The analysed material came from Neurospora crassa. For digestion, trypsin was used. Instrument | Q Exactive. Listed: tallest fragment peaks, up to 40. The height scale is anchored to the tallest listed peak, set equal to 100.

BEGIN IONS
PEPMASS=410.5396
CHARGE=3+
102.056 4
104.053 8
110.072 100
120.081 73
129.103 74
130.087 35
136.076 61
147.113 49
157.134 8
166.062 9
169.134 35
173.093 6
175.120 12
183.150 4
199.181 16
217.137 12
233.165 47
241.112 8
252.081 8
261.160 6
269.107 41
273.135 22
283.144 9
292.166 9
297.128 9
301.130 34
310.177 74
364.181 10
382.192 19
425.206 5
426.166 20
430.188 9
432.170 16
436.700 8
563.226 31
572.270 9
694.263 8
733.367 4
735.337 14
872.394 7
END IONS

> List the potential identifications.
ILMHYFDYK
Assignment confidence: confident, 99%

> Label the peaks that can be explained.
104.053 immonium M, 110.072 immonium H, 120.081 immonium F, 129.103 y1-H2O, 130.087 y1-NH3, 136.076 immonium Y, 147.113 y1, 199.181 a2, 241.112 int(MH-CO), 269.107 int(MH), 273.135 int(HY-CO), 292.166 y2-H2O, 301.130 int(HY), 310.177 y2, 382.192 int(LMH), 425.206 y3, 426.166 int(YFD), 432.170 int(MHY), 436.700 y6^2, 563.226 int(HYFD), 572.270 y4, 735.337 y5, 872.394 y6